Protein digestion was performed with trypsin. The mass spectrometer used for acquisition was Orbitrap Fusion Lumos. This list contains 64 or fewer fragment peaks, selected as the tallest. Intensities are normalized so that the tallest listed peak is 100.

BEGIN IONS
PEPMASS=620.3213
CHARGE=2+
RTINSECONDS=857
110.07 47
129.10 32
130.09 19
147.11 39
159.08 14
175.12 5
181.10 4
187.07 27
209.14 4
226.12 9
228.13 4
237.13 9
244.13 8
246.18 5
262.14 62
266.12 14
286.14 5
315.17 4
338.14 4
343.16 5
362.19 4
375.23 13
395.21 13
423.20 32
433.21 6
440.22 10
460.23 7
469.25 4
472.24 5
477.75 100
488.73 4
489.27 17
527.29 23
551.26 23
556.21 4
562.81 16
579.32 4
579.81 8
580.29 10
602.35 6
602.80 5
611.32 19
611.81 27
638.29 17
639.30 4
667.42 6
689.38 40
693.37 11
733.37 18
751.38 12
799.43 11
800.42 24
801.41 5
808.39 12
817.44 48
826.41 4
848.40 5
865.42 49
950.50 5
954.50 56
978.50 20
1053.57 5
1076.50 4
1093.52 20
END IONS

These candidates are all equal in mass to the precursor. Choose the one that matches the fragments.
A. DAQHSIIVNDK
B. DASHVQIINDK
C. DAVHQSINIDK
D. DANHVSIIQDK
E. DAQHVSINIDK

(C)

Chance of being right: 99%
Marked peaks:
* 110.07 = immonium H
* 129.10 = y1-H2O
* 130.09 = y1-NH3
* 147.11 = y1
* 159.08 = a2
* 187.07 = b2
* 209.14 = internal VH-CO
* 228.13 = internal IN
* 237.13 = internal VH
* 244.13 = y2-H2O
* 262.14 = y2
* 266.12 = internal HQ
* 286.14 = b3
* 315.17 = internal SIN
* 343.16 = internal NID
* 375.23 = y3
* 395.21 = a4
* 423.20 = b4
* 433.21 = b8²⁺
* 469.25 = y8-NH3²⁺
* 472.24 = y4-NH3
* 477.75 = y8²⁺
* 489.27 = y4
* 527.29 = y9²⁺
* 551.26 = b5
* 562.81 = y10²⁺
* 602.35 = y5
* 611.32 = parent-H2O²⁺
* 611.81 = parent-NH3²⁺
* 638.29 = b6
* 689.38 = y6
* 733.37 = b7-H2O
* 751.38 = b7
* 799.43 = y7-H2O
* 800.42 = y7-NH3
* 817.44 = y7
* 848.40 = b8-NH3
* 865.42 = b8
* 954.50 = y8
* 978.50 = b9
* 1053.57 = y9
* 1076.50 = b10-NH3
* 1093.52 = b10